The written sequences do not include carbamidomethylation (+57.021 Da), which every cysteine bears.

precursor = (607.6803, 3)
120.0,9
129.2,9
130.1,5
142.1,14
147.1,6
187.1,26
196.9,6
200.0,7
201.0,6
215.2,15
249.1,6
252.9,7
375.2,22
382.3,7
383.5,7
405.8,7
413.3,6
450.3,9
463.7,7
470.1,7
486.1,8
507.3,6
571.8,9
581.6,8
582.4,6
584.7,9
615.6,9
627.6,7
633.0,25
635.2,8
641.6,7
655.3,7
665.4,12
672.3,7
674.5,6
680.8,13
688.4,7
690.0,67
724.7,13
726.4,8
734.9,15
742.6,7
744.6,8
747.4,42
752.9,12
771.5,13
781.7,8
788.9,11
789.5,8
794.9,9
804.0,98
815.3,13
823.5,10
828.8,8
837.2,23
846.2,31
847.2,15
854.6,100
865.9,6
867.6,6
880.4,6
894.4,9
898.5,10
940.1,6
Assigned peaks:
- 375.2: y3 +VTR
- 688.4: y6 +TPD
- 898.5: y8 +PL
- 584.7: y10²⁺ +LR
- 633.0: y11²⁺ +P
- 690.0: y12²⁺ +N
- 747.4: y13²⁺ +D
- 804.0: y14²⁺ +I
- 854.6: y15²⁺ +T
- 215.2: b2 +IT
- 794.9: y14-H2O²⁺
- 187.1: a2
Proposed peptide: ITIDNPLRPLTPDVTR
Certainty: almost certain
Other possibilities: none
Chemical formula: C80H137N23O25
Theoretical neutral mass: 1820.0156 Da
Intensity explained: 48%
Observed mass: 1820.019 Da
Order not shown by the fragments: L7-R8, P9-L10, T11-D13, V14-R16

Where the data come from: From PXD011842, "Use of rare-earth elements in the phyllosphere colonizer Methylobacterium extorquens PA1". The sample derives from Methylorubrum extorquens PA1. Sample conditions: strain: PA1; material: bacterial cells. Digestion was done with trypsin. Setup: Orbitrap Fusion, HCD. Fragment tolerance: 0.5 m/z.